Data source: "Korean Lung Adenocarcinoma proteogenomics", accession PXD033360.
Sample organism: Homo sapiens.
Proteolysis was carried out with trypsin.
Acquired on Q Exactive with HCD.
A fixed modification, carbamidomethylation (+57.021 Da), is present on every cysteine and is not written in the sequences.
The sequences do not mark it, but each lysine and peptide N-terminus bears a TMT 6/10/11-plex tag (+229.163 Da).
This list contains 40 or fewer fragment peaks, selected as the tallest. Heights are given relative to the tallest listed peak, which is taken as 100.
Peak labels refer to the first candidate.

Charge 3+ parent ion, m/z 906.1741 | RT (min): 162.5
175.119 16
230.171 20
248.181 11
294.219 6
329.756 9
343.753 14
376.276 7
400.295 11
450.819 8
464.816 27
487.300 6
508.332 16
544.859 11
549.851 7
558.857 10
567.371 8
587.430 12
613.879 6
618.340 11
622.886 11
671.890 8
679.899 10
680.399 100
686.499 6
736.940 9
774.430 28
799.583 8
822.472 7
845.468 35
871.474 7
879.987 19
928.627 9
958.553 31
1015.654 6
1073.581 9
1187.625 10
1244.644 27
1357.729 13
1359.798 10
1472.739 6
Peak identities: y1 +R = 175.119, y4 +ALQ = 487.300, y5 +M = 618.340, y7 +GV = 774.430, y8 +A = 845.468, y9 +L = 958.553, y10 +D = 1073.581, y11 +N = 1187.625, y12 +G = 1244.644, y13 +L = 1357.729, b1 +K = 587.430, b1^2+ = 294.219, b2 +V = 686.499, b2^2+ = 343.753, b3 +I = 799.583, b3^2+ = 400.295, b4 +E = 928.627, b4^2+ = 464.816, b5 +S = 1015.654, b5^2+ = 508.332, b6^2+ +T = 558.857, b7^2+ +Q = 622.886, b8 +D = 1359.798, b8^2+ = 680.399, b9^2+ +L = 736.940, b11^2+ +GN = 822.472, b12^2+ +D = 879.987, b6-18^2+ = 549.851, b7-18^2+ = 613.879, b8-17^2+ = 671.890, b12-17^2+ = 871.474, tag ion = 230.171
Likeliest peptide: KVIESTQDLGNDLAGVMALQR
Estimated confidence: 0.99
Also possible: none
PTMs: only the fixed ones; Formula: C111[13C]8H204N30[15N]2O37S; Calculated monoisotopic mass: 2715.4995 Da; Intensity explained: 88%; Backbone bonds with an ion: 17 of 20; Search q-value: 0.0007; Source protein: Spectrin beta chain, non-erythrocytic 1 (SPTBN1, Q01082); Residues: 976-996; Organism: Homo sapiens; Order taken from the database: G15-V16, A18-Q20